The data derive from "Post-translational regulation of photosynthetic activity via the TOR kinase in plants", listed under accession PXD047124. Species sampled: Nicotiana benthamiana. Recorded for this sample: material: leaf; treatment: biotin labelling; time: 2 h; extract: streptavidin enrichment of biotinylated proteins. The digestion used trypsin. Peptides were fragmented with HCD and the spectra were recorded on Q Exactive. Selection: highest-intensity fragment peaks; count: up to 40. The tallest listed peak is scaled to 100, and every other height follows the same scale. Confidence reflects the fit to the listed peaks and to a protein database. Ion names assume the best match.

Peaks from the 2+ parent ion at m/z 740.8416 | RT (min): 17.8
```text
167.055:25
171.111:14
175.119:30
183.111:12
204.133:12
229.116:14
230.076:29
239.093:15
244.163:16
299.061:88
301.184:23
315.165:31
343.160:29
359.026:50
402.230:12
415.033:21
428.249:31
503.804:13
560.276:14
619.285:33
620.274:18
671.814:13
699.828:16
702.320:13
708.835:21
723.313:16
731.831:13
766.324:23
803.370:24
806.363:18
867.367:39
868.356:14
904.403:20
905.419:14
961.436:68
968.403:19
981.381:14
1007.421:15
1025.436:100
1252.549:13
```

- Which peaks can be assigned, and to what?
  244.163 y2 | 301.184 y3 | 402.230 y4 | 619.285 y6 | 766.324 y7 | 867.367 y8 | 968.403 y9 | 1025.436 y10 | 1252.549 y13 | 229.116 b2 | 343.160 b4 | 702.320 y7-CH4SO | 803.370 y8-CH4SO | 961.436 y10-CH4SO | 1007.421 y10-H2O | 315.165 a4 | 708.835 precursor-CH4SO++ | 731.831 precursor-H2O++ | 230.076 N[Deamidated]GG internal

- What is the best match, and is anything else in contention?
  LN[Deamidated]GGLGTTM[Oxidation]GC[Carbamidomethyl]TGPK (strong)